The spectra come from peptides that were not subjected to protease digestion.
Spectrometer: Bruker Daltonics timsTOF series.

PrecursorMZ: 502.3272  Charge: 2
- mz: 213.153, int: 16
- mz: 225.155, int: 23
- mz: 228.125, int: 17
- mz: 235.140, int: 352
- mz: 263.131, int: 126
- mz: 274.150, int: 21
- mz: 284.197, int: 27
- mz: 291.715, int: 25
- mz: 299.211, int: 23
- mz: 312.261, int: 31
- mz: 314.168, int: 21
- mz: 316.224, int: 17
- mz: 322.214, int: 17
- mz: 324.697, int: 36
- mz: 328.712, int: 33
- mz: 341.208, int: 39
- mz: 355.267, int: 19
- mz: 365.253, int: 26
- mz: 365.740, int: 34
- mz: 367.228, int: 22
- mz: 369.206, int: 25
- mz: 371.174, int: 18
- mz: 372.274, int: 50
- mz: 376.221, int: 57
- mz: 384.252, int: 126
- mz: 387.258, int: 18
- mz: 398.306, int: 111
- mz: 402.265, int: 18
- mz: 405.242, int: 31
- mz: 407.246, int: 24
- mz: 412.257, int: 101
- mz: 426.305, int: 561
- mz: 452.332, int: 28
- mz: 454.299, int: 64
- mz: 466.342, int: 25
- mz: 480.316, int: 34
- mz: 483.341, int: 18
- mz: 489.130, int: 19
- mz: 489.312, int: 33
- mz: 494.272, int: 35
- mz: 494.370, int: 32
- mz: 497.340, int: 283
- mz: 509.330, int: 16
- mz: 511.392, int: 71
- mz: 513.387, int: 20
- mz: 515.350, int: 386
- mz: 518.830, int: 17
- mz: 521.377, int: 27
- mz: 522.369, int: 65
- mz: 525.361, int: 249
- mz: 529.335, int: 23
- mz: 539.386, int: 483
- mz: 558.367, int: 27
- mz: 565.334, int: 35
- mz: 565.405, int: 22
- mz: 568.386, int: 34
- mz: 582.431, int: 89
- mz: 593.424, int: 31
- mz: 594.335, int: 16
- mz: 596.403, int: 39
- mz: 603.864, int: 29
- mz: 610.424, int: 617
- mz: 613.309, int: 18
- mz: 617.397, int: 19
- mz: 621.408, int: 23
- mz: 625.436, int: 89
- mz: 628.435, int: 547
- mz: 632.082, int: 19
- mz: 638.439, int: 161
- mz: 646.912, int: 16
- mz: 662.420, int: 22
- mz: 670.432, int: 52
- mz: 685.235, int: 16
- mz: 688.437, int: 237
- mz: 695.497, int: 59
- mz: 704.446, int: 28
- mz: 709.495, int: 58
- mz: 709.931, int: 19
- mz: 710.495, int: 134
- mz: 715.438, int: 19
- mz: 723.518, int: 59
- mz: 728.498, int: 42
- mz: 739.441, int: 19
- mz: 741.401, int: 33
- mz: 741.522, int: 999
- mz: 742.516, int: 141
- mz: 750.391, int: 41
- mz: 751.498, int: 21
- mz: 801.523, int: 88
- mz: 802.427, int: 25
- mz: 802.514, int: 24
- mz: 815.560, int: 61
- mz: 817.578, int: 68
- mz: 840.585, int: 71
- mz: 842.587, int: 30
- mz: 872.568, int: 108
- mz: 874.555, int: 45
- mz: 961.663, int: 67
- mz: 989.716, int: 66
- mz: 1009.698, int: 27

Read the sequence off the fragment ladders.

Precursor at m/z 502.3272 and 2+, hence neutral mass 1002.640 Da.

y ladder from the C-terminus, baseline water + proton = 19.018:
y? 316.224: +297.206 = a gap of unknown composition
y? 387.258: +71.034 = A
y? 515.350: +128.092 = K
y? 628.435: +113.085 = L/I
y? 741.522: +113.087 = L/I
y? 840.585: +99.063 = V
From the final y ion to the whole peptide (MH+): 163.06 = Y

b ladder, read from the N-terminal end, beginning with a proton (1.007):
b2 263.131: +262.124 = a gap, perhaps V + Y
b3 376.221: +113.090 = L/I
b4 489.312: +113.091 = L/I
b5 617.397: +128.085 = K
b6 688.437: +71.040 = A
b7 801.523: +113.086 = L/I
b8 872.568: +71.045 = A
Final b -> MH+ less water: 113.07 = L/I

We match the spectrum to YVLLKALAL, calculated mass 1002.648 Da. The masses do not tell L from I, so that choice is not read from the ladders.

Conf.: confident, 99%
Fragment ions:
- 235.140: a2
- 263.131: b2
- 316.224: y3
- 355.267: int LLK
- 376.221: b3
- 384.252: int KALA
- 387.258: y4
- 426.305: int LLKA
- 489.312: b4
- 515.350: y5
- 617.397: b5
- 628.435: y6
- 670.432: b6-18
- 688.437: b6
- 741.522: y7
- 742.516: y7 13C
- 801.523: b7
- 802.514: b7 13C
- 840.585: y8
- 872.568: b8